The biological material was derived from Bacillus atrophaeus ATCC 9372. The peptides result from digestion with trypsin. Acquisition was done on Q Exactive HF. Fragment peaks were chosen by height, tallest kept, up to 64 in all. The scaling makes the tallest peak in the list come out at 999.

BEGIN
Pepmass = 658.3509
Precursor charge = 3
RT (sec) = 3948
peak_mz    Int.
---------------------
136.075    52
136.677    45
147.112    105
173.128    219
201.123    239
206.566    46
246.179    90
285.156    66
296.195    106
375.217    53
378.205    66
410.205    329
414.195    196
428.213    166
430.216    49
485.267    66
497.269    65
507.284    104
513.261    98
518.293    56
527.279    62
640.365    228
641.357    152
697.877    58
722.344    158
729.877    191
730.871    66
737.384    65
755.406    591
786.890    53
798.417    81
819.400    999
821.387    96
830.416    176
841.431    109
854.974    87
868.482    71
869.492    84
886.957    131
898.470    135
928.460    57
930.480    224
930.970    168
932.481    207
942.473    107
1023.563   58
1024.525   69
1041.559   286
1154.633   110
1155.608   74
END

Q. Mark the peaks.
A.
147.112,y1 +K
246.179,y2 +V
518.293,y5 +NAS
722.344,y7 +GM(+15.99)
819.400,y8 +P
410.205,y8^2
932.481,y9 +L
729.877,y14^2
786.890,y15^2 +N
830.416,y16^2 +S
886.957,y17^2 +I
930.480,y18^2 +S
201.123,b2 +IS
942.473,b9
1041.559,b10 +V
1154.633,b11 +L
378.205,y8-64^2
868.482,y9-64
697.877,y14-64^2
798.417,y16-64^2
898.470,y18-64^2
296.195,b3-18
497.269,b5-18
1024.525,b10-17
173.128,a2
428.213,int(PSDK)
527.279,int(PSDKV)
640.365,int(PSDKVL)

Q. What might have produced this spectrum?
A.
1. ISISNPSDKVLPGM(+15.99)NASVK (0.99)

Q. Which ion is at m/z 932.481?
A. That peak, m/z 932.481, is y9: the last 9 residues (LPGMNASVK), charge 1+.

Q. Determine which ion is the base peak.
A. m/z 819.400 is due to y8, that is, the last 8 residues (PGMNASVK), charge 1+.